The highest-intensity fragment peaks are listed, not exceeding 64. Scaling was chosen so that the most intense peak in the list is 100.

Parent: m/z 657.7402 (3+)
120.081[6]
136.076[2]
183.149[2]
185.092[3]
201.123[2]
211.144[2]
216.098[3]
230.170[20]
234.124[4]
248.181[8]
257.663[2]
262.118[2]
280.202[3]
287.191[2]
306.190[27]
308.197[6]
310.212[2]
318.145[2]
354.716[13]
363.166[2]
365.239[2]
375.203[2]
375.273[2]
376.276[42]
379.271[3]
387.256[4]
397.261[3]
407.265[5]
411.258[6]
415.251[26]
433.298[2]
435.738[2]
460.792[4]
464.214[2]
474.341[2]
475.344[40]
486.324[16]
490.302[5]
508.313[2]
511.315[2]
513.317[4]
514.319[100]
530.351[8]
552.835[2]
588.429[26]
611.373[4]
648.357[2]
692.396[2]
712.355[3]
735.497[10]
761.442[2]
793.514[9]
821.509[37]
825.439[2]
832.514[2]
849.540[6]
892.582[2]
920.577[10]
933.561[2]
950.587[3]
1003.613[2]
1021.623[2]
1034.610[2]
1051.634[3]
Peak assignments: 376.276: y1 +K(tmt), 475.344: y2 +V, 588.429: y3 +L, 735.497: y4 +F, 849.540: y5 +N, 950.587: y6 +T, 1051.634: y7 +T, 287.191: b1 +(tmt)-G, 415.251: b2 +Q, 514.319: b3 +V, 611.373: b4 +P, 821.509: b6 +PL, 920.577: b7 +V, 1021.623: b8 +T, 832.514: y5-NH3, 933.561: y6-NH3, 1034.610: y7-NH3, 1003.613: b8-H2O, 387.256: a2, 486.324: a3, 793.514: a6, 892.582: a7, 183.149: int PL-CO, 201.123: int VT, 211.144: int PL, 216.098: int TN, 234.124: int NF-CO, 262.118: int NF, 308.197: int PPL, 310.212: int PLV, 363.166: int TNF, 375.203: int NFL, 407.265: int VPPL, 411.258: int PLVT, 464.214: int TTNF, 508.313: int PPLVT, 120.081: imm(F), 230.170: cleaved tag
Leading candidate: (tmt)-GQVPPLVTTNFLVK(tmt)
Confidence: 0.99
Close rivals: -
Modifications: a TMT 6/10/11-plex tag on the N-terminus and a TMT 6/10/11-plex tag on K14
Chemical formula: C87[13C]8H157N19[15N]2O23
Share of listed intensity explained: 79%
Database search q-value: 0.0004
Protein match: SEC24 homolog C, COPII coat complex component (Sec24c, A0A0G2K626)
Species: Rattus norvegicus
Precursor neutral mass: 1970.199 Da
Order not shown by the fragments: P5-L6

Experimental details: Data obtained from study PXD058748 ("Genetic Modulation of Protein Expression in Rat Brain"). The analysed material came from Rattus norvegicus. Sample details: material: whole brain. Proteolytic enzyme: trypsin. How were the spectra acquired? On Orbitrap Fusion, using HCD.